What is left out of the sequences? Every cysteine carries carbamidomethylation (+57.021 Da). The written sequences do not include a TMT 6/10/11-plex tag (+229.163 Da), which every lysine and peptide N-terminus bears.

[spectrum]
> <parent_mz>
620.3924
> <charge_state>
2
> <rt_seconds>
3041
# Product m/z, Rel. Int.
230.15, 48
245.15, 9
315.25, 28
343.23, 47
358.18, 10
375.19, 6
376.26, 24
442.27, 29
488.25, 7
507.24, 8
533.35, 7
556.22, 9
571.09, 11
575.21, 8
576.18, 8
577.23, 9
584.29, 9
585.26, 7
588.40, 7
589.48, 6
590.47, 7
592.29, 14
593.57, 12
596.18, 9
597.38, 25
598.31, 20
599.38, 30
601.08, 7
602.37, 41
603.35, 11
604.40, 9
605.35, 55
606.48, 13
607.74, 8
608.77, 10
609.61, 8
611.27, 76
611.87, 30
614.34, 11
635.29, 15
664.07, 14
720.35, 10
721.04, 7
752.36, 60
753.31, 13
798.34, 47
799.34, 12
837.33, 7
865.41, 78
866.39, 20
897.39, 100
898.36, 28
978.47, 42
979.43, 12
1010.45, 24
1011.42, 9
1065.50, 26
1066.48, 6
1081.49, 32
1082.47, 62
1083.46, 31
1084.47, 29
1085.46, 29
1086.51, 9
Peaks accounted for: 375.19 -> y3, 488.25 -> y4, 635.29 -> y5, 798.34 -> y6, 897.39 -> y7, 343.23 -> b1, 442.27 -> b2, 605.35 -> b3, 752.36 -> b4, 865.41 -> b5, 978.47 -> b6, 1065.50 -> b7, 358.18 -> y3-NH3, 315.25 -> a1, 577.23 -> a3, 611.27 -> precursor-H2O++, 606.48 -> b3 iso1, 753.31 -> b4 iso1, 799.34 -> y6 iso1, 866.39 -> b5 iso1, 898.36 -> y7 iso1, 979.43 -> b6 iso1, 1066.48 -> b7 iso1
Call: IVYFILSR
Reliability: 0.99
Alternative assignments: none
Modifications: only the fixed ones
Matched intensity: 52%
Backbone bonds with an ion: 7 of 7
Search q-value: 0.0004
Taxon: Homo sapiens
Neutral mass: 1238.770 Da
Stretches of unproven order: none

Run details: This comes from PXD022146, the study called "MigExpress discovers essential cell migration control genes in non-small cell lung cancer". The sample comes from Homo sapiens. The sample: material: cultured cells (cell lysate); medium: RPMI with 10% FBS. Digestion enzyme: trypsin. Which instrument and fragmentation? Orbitrap Fusion Lumos and CID. Expect fragment mass errors of up to 0.5 m/z.